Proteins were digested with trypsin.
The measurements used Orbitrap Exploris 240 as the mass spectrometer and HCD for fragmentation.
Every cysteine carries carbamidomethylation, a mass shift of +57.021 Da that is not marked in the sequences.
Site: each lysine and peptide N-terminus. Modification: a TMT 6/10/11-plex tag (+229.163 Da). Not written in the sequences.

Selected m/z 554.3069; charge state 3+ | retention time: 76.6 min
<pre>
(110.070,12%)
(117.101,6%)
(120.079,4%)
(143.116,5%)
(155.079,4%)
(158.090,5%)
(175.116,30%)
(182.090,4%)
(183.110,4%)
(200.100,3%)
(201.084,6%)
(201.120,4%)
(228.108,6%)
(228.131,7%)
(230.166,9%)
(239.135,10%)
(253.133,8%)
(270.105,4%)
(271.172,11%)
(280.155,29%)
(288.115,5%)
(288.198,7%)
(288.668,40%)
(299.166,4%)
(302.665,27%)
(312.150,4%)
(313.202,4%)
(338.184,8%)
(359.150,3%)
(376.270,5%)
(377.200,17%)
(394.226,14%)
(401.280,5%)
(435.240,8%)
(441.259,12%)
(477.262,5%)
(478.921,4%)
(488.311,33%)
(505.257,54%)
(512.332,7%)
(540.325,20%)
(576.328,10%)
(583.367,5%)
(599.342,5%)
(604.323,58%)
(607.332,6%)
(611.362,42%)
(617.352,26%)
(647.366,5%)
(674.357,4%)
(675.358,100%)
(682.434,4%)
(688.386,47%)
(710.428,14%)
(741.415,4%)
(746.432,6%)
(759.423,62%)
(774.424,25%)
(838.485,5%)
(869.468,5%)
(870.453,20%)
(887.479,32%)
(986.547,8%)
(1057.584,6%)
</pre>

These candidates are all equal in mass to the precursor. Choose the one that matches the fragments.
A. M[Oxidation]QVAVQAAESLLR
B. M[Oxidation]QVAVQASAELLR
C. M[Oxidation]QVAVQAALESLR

Answer: A
Per candidate, the matched b and y ions number 15 for A, 13 for B and 13 for C.

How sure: 99%
Annotated peaks:
* 158.09 = y1-NH3
* 175.12 = y1
* 183.11 = int SL-H2O
* 200.10 = int QA
* 201.08 = int AE
* 201.12 = int SL
* 228.13 = int QV
* 230.17 = intact tag
* 270.11 = int AES-H2O
* 271.17 = y2-NH3
* 288.12 = int AES
* 288.20 = y2
* 299.17 = int QVA
* 359.15 = int AAES
* 377.20 = b1
* 401.28 = y3
* 435.24 = y8-H2O^2
* 441.26 = b2-CH4SO
* 477.26 = a2
* 488.31 = y4
* 505.26 = b2
* 540.33 = b3-CH4SO
* 576.33 = a3
* 599.34 = y5-H2O
* 604.32 = b3
* 611.36 = b4-CH4SO
* 617.35 = y5
* 647.37 = a4
* 675.36 = b4
* 688.39 = y6
* 710.43 = b5-CH4SO
* 741.42 = y7-H2O
* 746.43 = a5
* 759.42 = y7
* 774.42 = b5
* 838.49 = b6-CH4SO
* 869.47 = y8-H2O
* 870.45 = y8-NH3
* 887.48 = y8
* 986.55 = y9
* 1057.58 = y10